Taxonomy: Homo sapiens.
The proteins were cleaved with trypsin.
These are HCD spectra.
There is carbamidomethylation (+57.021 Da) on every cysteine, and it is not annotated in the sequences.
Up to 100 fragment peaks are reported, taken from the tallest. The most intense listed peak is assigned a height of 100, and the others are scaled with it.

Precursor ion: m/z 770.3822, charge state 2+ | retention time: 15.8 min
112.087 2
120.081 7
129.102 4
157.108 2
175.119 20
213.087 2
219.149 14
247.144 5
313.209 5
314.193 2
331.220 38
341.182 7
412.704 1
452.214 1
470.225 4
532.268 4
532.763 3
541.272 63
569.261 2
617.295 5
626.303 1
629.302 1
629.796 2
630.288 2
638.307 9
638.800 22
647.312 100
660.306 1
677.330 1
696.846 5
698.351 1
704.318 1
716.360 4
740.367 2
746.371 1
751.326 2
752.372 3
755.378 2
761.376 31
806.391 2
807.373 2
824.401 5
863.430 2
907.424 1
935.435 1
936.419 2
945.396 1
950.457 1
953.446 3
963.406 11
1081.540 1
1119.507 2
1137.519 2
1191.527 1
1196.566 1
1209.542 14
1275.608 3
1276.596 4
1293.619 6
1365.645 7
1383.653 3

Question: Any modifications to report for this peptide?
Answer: Nope.

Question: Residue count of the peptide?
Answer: Its length is 13 residues.

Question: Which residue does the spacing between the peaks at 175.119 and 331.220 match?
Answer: The gap equals 156.101 and corresponds to arginine (R), which has a residue mass of 156.101.

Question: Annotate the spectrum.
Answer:
175.119,y1 +R
331.220,y2 +R
677.330,y6
824.401,y7 +F
412.704,y7++
953.446,y8 +E
1081.540,y9 +K
541.272,y9++
1196.566,y10 +D
1293.619,y11 +P
647.312,y11++
696.846,y12++ +V
247.144,b2 +FV
716.360,b6
863.430,b7 +F
950.457,b8 +S
1209.542,b11 +GSD
1365.645,b12 +R
157.108,y1-H2O
313.209,y2-H2O
314.193,y2-NH3
660.306,y6-NH3
806.391,y7-H2O
807.373,y7-NH3
935.435,y8-H2O
936.419,y8-NH3
532.268,y9-H2O++
532.763,y9-NH3++
1275.608,y11-H2O
1276.596,y11-NH3
638.307,y11-H2O++
638.800,y11-NH3++
698.351,b6-H2O
1191.527,b11-H2O
219.149,a2
761.376,parent-H2O++
213.087,int(PD)
341.182,int(PDK)
470.225,int(PDKE)
617.295,int(PDKEF)
112.087,R-NH3 immonium
120.081,F immonium

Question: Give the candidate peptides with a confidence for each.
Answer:
  FVPDKEFSGSDRR - 99%

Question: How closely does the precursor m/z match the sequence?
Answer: The m/z should be 770.3812 in theory, so the error is +1.4 ppm.

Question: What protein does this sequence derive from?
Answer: SNW domain-containing protein 1 (SNW1, Q13573), residues 472 to 484.

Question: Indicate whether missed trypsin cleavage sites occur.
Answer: 2 altogether: after K5 and R12.